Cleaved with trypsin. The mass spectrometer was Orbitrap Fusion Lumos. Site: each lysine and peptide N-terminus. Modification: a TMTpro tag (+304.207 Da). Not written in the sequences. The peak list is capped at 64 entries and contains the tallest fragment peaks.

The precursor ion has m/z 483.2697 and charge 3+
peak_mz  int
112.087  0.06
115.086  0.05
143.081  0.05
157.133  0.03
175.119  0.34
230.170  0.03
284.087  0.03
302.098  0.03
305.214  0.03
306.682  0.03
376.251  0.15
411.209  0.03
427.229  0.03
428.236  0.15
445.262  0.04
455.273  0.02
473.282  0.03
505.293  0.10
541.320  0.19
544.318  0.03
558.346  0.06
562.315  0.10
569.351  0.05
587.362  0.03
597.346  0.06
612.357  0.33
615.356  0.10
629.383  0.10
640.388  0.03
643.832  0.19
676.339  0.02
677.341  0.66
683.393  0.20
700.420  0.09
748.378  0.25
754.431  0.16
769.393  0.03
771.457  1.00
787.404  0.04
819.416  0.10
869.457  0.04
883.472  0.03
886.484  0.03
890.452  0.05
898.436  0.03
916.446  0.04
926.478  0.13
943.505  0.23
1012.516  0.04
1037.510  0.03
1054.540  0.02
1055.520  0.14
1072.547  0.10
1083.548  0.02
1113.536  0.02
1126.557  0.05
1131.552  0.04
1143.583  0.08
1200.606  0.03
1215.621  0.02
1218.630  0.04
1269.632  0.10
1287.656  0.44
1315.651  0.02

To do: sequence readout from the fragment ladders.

The 3+ precursor ion, m/z 483.2697, has neutral mass 1446.787 Da.

y ions in order from the C-terminus, measured from water plus a proton (19.018):
y1 175.119: +156.101 = R
y3 445.262: +270.143 = a gap that could be N + R
y4 558.346: +113.084 = L/I
y5 629.383: +71.037 = A
y6 700.420: +71.037 = A
y7 771.457: +71.037 = A
y8 886.484: +115.027 = D
y9 943.505: +57.021 = G
y10 1072.547: +129.042 = E
Subtract the last y ion from the whole peptide (MH+): 375.25 = A with the terminal +304.21

b ions in order from the N-terminus, measured from a proton (1.007):
b1 376.251: +375.244 = A with the terminal +304.21
b2 505.293: +129.042 = E
b3 562.315: +57.022 = G
b4 677.341: +115.026 = D
b5 748.378: +71.037 = A
b6 819.416: +71.038 = A
b7 890.452: +71.036 = A

These singly charged ions give only part of the sequence: AEGDAAAL<gap 270.143>R. I and L are not distinguished.

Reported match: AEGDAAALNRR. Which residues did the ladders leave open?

NR weighs 270.144, for the gap of 270.143.
Total: 1446.786 Da calculated, 1446.787 Da from the precursor.

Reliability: 99%
Assigned peaks: Imm-R-17 (112.087), AA-28 internal (115.086), AA internal (143.081), y1 (175.119), EGD-18 internal (284.087), EGD internal (302.098), cleaved tag (305.214), y5-17^2+ (306.682), b1 (376.251), y3-17 (428.236), y3 (445.262), ALNR internal (455.273), b2 (505.293), y4-17 (541.320), y4 (558.346), b3 (562.315), y5-17 (612.357), y5 (629.383), b4 (677.341), y6-17 (683.393), y6 (700.420), b5 (748.378), y7-17 (754.431), y7 (771.457), b6 (819.416), y8-17 (869.457), y8 (886.484), b7 (890.452), y9-17 (926.478), y9 (943.505), y10-18 (1054.540), y10-17 (1055.520), y10 (1072.547)